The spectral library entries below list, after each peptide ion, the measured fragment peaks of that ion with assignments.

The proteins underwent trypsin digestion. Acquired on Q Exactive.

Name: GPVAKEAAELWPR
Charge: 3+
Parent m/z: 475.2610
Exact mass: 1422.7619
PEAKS
120.0810;5044
127.0867;5220 = a2
129.1023;10000
130.0653;1256
132.0809;558
136.0755;1353
141.1023;852
143.1177;868 = internal-VA-CO
145.0971;1786
155.0815;4814 = b2
155.1178;578
158.0923;811 = y1-NH3
159.0915;4534 = imm. W
166.0863;684
169.1334;1503 = internal-PV-CO
170.0595;537
171.1123;698 = internal-VA
173.0921;1011 = internal-EA-CO
175.1189;5205 = y1
186.1238;557
187.0867;558
187.1074;753
187.1440;996
195.1127;1691
197.1284;1110 = internal-PV
199.6250;721
200.1398;1564 = internal-AK
201.0876;809 = internal-EA
201.1225;1103
215.1387;1079 = internal-EL-CO
216.3191;1108
226.1181;570
226.1549;982 = a3
240.1336;1059 = internal-KE-H2O
243.1334;966 = internal-EL
254.1510;1058 = b3
255.1429;2832 = y2-NH3
258.1444;534 = internal-KE
272.1717;7090 = y2
311.1712;728 = internal-AKE-H2O
325.1858;676 = b4
329.1814;856 = internal-AKE
330.7100;1147
373.2341;603
400.2190;580 = internal-AKEA
415.7630;840
441.2223;852 = y3-NH3
458.2426;4453
459.2532;1324
465.7977;641
466.3025;1219
467.2969;671
571.3355;4685 = y4
653.3584;804 = b7
682.3688;836 = y5-H2O
700.3777;2377 = y5
713.3570;663
718.3489;1192
724.3976;680 = b8
771.4153;1573 = y6
842.4523;2297 = y7
853.4435;677 = b9
953.4833;693 = y8-H2O
971.4927;2678 = y8
Reliability: high

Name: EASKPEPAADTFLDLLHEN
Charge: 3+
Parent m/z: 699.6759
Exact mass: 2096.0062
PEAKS
120.0809;10000 = imm. F
129.1023;3923
136.0757;1858
155.0812;815
169.0968;1243 = internal-PA
173.0921;1301 = a2
199.0713;1236 = internal-DT-H2O
199.1072;842 = internal-PE-CO
207.1127;1057
216.1340;2169 = internal-SK
217.0815;1247 = internal-DT
221.1277;1791
227.1024;2379 = internal-PE
229.1185;1119 = internal-LD
233.1649;1141
239.1139;975 = internal-HE-CO
240.1342;1059 = internal-PAA
244.0928;1429 = y2-H2O
249.0978;1021 = internal-HE-H2O
249.1576;882
251.1500;2693 = internal-LH
267.1085;4490 = internal-HE
270.1086;1431 = b3-H2O
275.1748;756
341.2223;1145
342.2018;919 = internal-LDL
355.1599;3147 = internal-PAAD
361.1800;746 = b7-H2O²⁺
363.1395;875
364.2333;964 = internal-LLH
376.1868;1011 = internal-FLD
380.1920;1460 = internal-LHE
382.1352;1070 = y3-NH3
395.1920;751 = internal-PEPA
398.2021;743 = b4-H2O
399.1618;9136 = y3
426.2776;961
438.1944;793
451.2701;746
466.2298;746 = internal-PEPAA
479.2610;1949 = internal-DLLH
511.3282;1289
512.2479;1914 = y4
564.3488;732
581.2537;1226 = internal-PEPAAD
592.3492;1096
596.3829;2382
606.2874;1098
608.3025;2015 = y5-NH3
614.3922;891
624.2978;3801 = b6-H2O
625.3190;2015
642.3104;867 = b6
681.4346;8350
721.3872;1271
740.3551;3235 = y6
792.3882;2222 = b8-H2O
810.3974;1086 = b8
853.4402;2445 = y7
863.4256;1152 = b9-H2O
978.4526;977 = b10-H2O
996.4673;1013 = b10
1000.5082;836 = y8
1079.4983;1176 = b11-H2O
Reliability: fairly high

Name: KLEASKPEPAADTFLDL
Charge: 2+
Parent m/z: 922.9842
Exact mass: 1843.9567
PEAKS
120.0810;3540 = imm. F
129.1024;10000
131.1181;538
136.0758;793
141.1022;976
156.0767;614
159.0918;632
169.0973;1628
171.1129;885
187.0742;586
197.1646;757
199.1078;1304
201.1234;1721
216.1344;897
216.6189;524
217.0821;617
221.1286;1011
227.1026;2430
229.1182;2041 = y2-H2O
233.1650;1157
240.1341;1533 = internal-PAA
242.1504;770
242.1867;909 = b2
247.1289;1248 = y2
249.1237;1262
261.1602;776
270.1089;574 = internal-EAS-H2O
279.0973;964
284.1246;556
288.1179;595 = internal-EAS
324.1564;548 = internal-PEP
328.1509;819
346.1393;908 = internal-DTF-H2O
353.2190;770 = b3-H2O
355.1606;3364 = internal-PAAD
364.1509;542 = internal-DTF
367.1988;736
371.2317;1024 = b3
376.1860;750 = internal-FLD
438.1952;731
442.2700;941 = b4
444.1519;641
456.2112;565 = internal-PAADT
466.2332;651 = internal-PEPAA
511.2895;534 = b5-H2O
529.3013;1190 = b5
543.2209;945
561.8106;724 = b11²⁺
581.2547;886 = internal-PEPAAD
619.3259;1294 = b12²⁺
657.3951;2416 = b6
660.8431;1522 = b13-H2O²⁺
669.8491;1404 = b13²⁺
720.8755;571
729.3878;690
734.3795;538 = b14-H2O²⁺
743.3826;769 = b14²⁺
827.3357;633
831.3826;771
883.4892;1741 = b8
1051.5752;554 = b10
1122.6117;601 = b11
1162.5803;709
1237.6460;569 = b12
Reliability: high

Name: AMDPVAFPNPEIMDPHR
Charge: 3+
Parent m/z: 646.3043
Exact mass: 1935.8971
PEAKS
120.0810;8433 = imm. F
127.0867;3357
129.1024;3633
130.0652;941
136.0757;1735
143.1180;601
147.1127;602
156.0768;2800
157.1335;786
159.0914;2382
167.0810;776
169.0974;732
169.1335;2313
171.1129;746
173.1285;693
175.0901;2773 = a2
175.1188;2469 = y1
183.1128;820
185.0925;693
185.1284;607
185.1649;1561
187.1074;595
197.1285;2329
199.1079;1371
199.1802;656
201.1232;2715
203.0850;1327 = b2
212.1030;2686
213.0862;1048
213.1598;598
215.1388;1202
227.1026;1847
229.1181;1505
243.1329;792
247.0753;838
260.1965;639
261.1238;656
267.1492;1708
268.1660;2573 = internal-PVA
269.1623;1087
272.1755;1009
286.1031;696
312.1534;1199 = internal-DPV
318.1118;730 = b3
383.1918;1278 = internal-DPVA
387.2408;753
392.2047;655 = y3-NH3
409.2305;10000 = y3
415.2348;880 = internal-PVAF
497.7417;611 = y8²⁺
566.2929;728
626.3315;693 = internal-PVAFPN
628.3800;1423
629.3647;1582
630.3773;645
638.4150;994
655.2975;1274 = y5
679.3779;1279
768.3831;1736 = y6
850.4109;836
949.4900;635
994.4743;2285 = y8
1062.5663;609
1205.5770;1322 = y10
Reliability: high

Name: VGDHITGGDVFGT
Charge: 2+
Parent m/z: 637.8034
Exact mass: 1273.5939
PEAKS
120.0666;1145 = y1
120.0809;10000 = imm. F
129.1023;4753 = a2
130.0500;813
130.0866;388
131.0813;379
136.0757;1825
147.1125;405
156.0766;1700
157.1334;305
159.0765;7402 = y2-H2O
172.0715;516
173.1285;309
175.1192;522
177.0869;1059 = y2
177.1026;486 = internal-FG-CO
183.1495;402
185.1287;304
187.0721;331
187.1071;359
197.1279;319 = internal-IT-H2O
200.1393;305
201.0871;361
201.1232;768
205.0973;941 = internal-FG
213.0862;322
215.1388;414 = internal-IT
219.1508;350
223.1549;372 = internal-HI-CO
226.1192;533
229.1172;389
237.1229;2311
239.1141;461
240.1352;314
242.1861;394
243.1367;308
244.0930;458
245.0738;404
251.1505;748 = internal-HI
257.1246;848
265.1173;416
306.1446;2620 = y3-H2O
310.1135;609 = internal-GDH
310.1757;316
338.1452;347
381.1874;1206 = a4
409.1817;2249 = b4
423.1964;414 = internal-GDHI
426.6941;393 = b9²⁺
441.2154;414
494.2720;1863 = a5
522.2675;2839 = b5
581.2666;547
605.3000;421 = b6-H2O
623.3130;929 = b6
642.3134;313
680.3347;635 = b7
737.3561;374 = b8
753.3116;633
834.3714;681 = b9-H2O
852.3837;5498 = b9
923.4614;781 = a10
933.4409;405 = b10-H2O
951.4528;2231 = b10
Reliability: high

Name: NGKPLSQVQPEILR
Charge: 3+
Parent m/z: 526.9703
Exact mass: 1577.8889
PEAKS
120.0810;2781
127.0506;641
129.1024;10000
130.0500;804
132.1020;554
136.0758;1573
143.1180;824
147.0765;540
155.0452;623 = b2-NH3
155.0816;615
156.0768;1724
158.0926;464 = y1-NH3
159.0765;542
172.0717;1615 = b2
173.0922;2012
173.1285;1172
175.1191;3345 = y1
183.1126;728
183.1492;1002
185.0558;1930
187.1079;667
197.1648;594
199.1075;811
199.1808;679
201.0881;837
201.1231;1436
203.0663;935
211.1438;765
215.1391;497
216.0984;550
216.1342;774
226.1552;1146
227.1034;1560
228.1349;570
231.0613;1311
231.1133;674
240.1343;1627
245.0751;488
283.1403;786 = b3-NH3
288.2033;504 = y2
300.0826;1099
311.1717;461
314.1951;808 = y5²⁺
318.0928;582
322.1882;584
340.1879;1067 = internal-PEI
401.2868;1375 = y3
426.2357;881 = internal-PLSQ
516.7732;624 = b10-NH3²⁺
530.3333;777 = y4
564.3167;469
565.3190;750
610.3619;462 = y5-NH3
627.3828;7744 = y5
633.3621;561
680.3458;459
708.3724;479 = b7-NH3
725.3947;1611 = b7
738.4207;1055 = y6-NH3
755.4433;1052 = y6
807.3942;518
809.3848;950
810.3882;1632
923.4744;1343
Reliability: high